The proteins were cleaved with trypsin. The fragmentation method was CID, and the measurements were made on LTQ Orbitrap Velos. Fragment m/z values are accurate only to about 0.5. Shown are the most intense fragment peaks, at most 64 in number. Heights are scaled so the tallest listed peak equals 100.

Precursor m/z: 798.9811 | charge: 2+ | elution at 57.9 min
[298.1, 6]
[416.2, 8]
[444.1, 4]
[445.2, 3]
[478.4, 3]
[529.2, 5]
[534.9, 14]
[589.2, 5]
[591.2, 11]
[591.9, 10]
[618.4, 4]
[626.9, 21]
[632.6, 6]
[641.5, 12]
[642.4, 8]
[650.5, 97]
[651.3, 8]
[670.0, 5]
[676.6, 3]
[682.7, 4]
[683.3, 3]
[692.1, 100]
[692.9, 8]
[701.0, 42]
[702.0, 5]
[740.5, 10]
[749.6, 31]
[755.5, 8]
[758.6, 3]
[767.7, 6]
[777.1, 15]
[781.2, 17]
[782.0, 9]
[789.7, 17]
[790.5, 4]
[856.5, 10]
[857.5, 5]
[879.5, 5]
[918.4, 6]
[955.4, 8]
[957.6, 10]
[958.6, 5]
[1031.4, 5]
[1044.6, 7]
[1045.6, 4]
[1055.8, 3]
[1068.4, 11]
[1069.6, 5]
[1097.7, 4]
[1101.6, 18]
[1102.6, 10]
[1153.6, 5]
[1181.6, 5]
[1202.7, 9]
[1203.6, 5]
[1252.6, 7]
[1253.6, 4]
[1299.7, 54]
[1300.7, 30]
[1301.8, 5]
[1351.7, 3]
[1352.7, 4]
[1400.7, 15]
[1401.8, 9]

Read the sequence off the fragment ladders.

From precursor m/z 798.9811 and charge 2+, the neutral mass comes to 1595.948 Da.

y series, reading in from the C-terminus, initial value water plus a proton (19.018):
y ion 416.2: +397.2 = a stretch that the mass alone does not identify
y ion 529.2: +113.0 = L/I
y ion 642.4: +113.2 = L/I
y ion 755.5: +113.1 = L/I
y ion 856.5: +101.0 = T
y ion 957.6: +101.1 = T
y ion 1044.6: +87.0 = S
y ion 1101.6: +57.0 = G
y ion 1202.7: +101.1 = T
y ion 1299.7: +97.0 = P
y ion 1400.7: +101.0 = T
Beyond the last y ion, up to the whole peptide (MH+): 196.3 = maybe P + V; order not shown

Beginning at a proton (1.007), read the b ions from the N-terminus:
b ion 298.1: +297.1 = a stretch that the mass alone does not identify
b ion 955.4: +657.3 = a stretch that the mass alone does not identify
b ion 1068.4: +113.0 = L/I
b ion 1181.6: +113.2 = L/I
b ion 1252.6: +71.0 = A
b ion 1351.7: +99.1 = V
Delta (MH+ - H2O - last b): 227.2 = maybe A + R, or K/Q + V, or L/I + N; order not shown

That gives [196.3 Da]TPTGSTTLLLAV[227.2 Da]; these steps do not settle the rest. Read L as L or I.

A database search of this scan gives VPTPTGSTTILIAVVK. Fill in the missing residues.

196.3 = VP (calculated 196.121)
227.2 = VK (calculated 227.163)
Its calculated mass is 1595.950 Da, and the precursor gives 1595.948.

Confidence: 99%
Fragment annotation: [(298.1, "b3"), (416.2, "y4"), (529.2, "y5"), (641.5, "y13-H2O(2+)"), (642.4, "y6"), (650.5, "y13(2+)"), (692.1, "y14-H2O(2+)"), (701.0, "y14(2+)"), (740.5, "y15-H2O(2+)"), (749.6, "y15(2+)"), (755.5, "y7"), (789.7, "precursor-H2O(2+)"), (856.5, "y8"), (857.5, "y8 isotope"), (955.4, "b10"), (957.6, "y9"), (958.6, "y9 isotope"), (1044.6, "y10"), (1045.6, "y10 isotope"), (1068.4, "b11"), (1069.6, "b11 isotope"), (1101.6, "y11"), (1102.6, "y11 isotope"), (1153.6, "a12"), (1181.6, "b12"), (1202.7, "y12"), (1203.6, "y12 isotope"), (1252.6, "b13"), (1253.6, "b13 isotope"), (1299.7, "y13"), (1300.7, "y13 isotope"), (1351.7, "b14"), (1352.7, "b14 isotope"), (1400.7, "y14"), (1401.8, "y14 isotope")]